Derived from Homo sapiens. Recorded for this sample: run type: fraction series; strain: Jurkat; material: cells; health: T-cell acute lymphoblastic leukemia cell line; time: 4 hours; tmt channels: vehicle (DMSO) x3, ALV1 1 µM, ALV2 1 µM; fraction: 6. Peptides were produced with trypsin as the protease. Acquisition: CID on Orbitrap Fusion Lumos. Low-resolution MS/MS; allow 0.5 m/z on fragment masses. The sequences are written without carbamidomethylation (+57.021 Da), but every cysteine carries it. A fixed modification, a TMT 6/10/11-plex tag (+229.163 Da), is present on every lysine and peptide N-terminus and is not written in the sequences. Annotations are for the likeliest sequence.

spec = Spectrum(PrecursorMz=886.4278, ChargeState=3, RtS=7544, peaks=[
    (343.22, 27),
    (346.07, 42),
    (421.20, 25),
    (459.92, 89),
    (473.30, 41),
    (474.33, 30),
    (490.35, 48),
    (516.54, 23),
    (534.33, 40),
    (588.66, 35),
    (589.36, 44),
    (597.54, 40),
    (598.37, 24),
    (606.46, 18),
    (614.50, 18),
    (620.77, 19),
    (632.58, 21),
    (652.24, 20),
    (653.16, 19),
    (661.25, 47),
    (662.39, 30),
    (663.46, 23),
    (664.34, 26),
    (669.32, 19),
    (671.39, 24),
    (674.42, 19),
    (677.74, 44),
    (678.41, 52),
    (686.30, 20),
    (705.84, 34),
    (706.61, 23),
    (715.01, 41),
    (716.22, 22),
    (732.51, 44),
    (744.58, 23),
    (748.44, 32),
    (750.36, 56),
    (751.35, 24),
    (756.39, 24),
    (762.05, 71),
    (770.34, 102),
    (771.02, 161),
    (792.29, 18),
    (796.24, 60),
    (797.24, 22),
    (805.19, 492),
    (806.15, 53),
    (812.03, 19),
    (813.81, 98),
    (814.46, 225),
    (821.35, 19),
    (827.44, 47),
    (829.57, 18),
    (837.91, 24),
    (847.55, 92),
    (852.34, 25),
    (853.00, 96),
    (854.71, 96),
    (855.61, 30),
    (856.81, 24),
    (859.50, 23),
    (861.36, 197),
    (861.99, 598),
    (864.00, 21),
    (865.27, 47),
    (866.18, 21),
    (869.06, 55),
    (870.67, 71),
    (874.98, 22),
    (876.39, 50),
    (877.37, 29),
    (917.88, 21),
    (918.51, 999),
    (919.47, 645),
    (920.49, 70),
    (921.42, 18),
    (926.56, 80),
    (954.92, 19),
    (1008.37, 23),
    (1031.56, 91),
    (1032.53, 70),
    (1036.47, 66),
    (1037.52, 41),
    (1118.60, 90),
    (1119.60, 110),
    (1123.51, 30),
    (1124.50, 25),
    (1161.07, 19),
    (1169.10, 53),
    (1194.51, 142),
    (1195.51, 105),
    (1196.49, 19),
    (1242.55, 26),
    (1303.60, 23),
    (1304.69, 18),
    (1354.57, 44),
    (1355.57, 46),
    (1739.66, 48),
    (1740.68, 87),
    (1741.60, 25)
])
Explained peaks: 918.51 [y8+], 919.47 [y8+ isotope], 861.36 [b15-H2O++], 1194.51 [b10+], 1195.51 [b10+ isotope], 770.34 [b13++], 813.81 [b14++], 1031.56 [y9+], 1118.60 [y10+], 459.92 [y8++], 1032.53 [y9+ isotope], 1036.47 [b8+], 750.36 [y6+], 876.39 [b7+], 490.35 [b2+], 1355.57 [b11+ isotope], 1354.57 [b11+], 1037.52 [b8+ isotope], 534.33 [y4+], 748.44 [b5+], 1123.51 [b9+], 877.37 [b7+ isotope], 343.22 [b1+], 1124.50 [b9+ isotope], 421.20 [y3+], 751.35 [y6+ isotope], 859.50 [b7-NH3+], 1303.60 [y12+], 652.24 [y12++], 821.35 [y7+], 1304.69 [y12+ isotope]
Match: LFGNSGACSACGQSIPASELVM[Oxidation]R
Confidence: 99%
PTMs: oxidation on M22
Molecular formula: C107[13C]4H182N31[15N]O37S3
Theoretical neutral mass: 2656.2610 Da
Bond coverage: 15 of 22
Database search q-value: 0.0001
Source protein: LIM domain transcription factor LMO4 (LMO4, P61968)
Stretches of unproven order: G3-S5, G6-A7, G12-Q13, S18-E19, V21-R23